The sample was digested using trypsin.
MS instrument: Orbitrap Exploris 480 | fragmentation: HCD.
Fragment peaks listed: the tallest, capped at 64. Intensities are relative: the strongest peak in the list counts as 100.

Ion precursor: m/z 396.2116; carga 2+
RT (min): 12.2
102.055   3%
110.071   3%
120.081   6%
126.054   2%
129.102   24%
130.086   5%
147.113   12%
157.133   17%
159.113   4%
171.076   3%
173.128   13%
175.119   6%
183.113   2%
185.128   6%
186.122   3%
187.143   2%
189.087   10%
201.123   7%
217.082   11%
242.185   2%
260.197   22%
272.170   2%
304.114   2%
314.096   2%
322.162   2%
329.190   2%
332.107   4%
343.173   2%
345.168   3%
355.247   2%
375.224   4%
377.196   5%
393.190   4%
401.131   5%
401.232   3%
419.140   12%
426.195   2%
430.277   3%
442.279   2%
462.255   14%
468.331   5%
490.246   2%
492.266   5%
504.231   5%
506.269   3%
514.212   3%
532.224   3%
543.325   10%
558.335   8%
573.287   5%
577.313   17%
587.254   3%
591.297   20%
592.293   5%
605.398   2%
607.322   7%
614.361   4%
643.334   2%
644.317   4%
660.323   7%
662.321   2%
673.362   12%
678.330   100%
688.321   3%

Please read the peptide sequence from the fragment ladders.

Since the precursor at m/z 396.2116 has charge 2+, its neutral mass is 790.409 Da.

Here is the y series, read from the C-terminus and starting from water plus a proton (19.018):
y1 147.113: +128.095 = K
y2 260.197: +113.084 = L/I
y3 375.224: +115.027 = D
y4 462.255: +87.031 = S
y5 591.297: +129.042 = E
y6 678.330: +87.033 = S
From the last y ion up to MH+: 113.09 = L/I

Beginning at a proton (1.007), read the b ions from the N-terminus:
b2 201.123: +200.116 = maybe L/I + S, or T + V; order not shown
b? 532.224: +331.101 = a stretch of undetermined residues
Remainder from the last b ion to MH+ minus water: 241.18 = maybe K + L/I; order not shown

The match is the peptide ISESDLK. Its calculated mass is 790.407 Da. Telling L from I takes more than these masses.

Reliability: firm
Peak assignments: 102.055 is immonium E, 129.102 is y1-H2O, 130.086 is y1-NH3, 147.113 is y1, 173.128 is a2, 183.113 is b2-H2O, 189.087 is int SE-CO, 201.123 is b2, 217.082 is int SE, 242.185 is y2-H2O, 260.197 is y2, 304.114 is int SES, 314.096 is int ESD-H2O, 332.107 is int ESD, 375.224 is y3, 419.140 is int SESD, 462.255 is y4, 504.231 is a5, 514.212 is b5-H2O, 532.224 is b5, 573.287 is y5-H2O, 591.297 is y5, 660.323 is y6-H2O, 678.330 is y6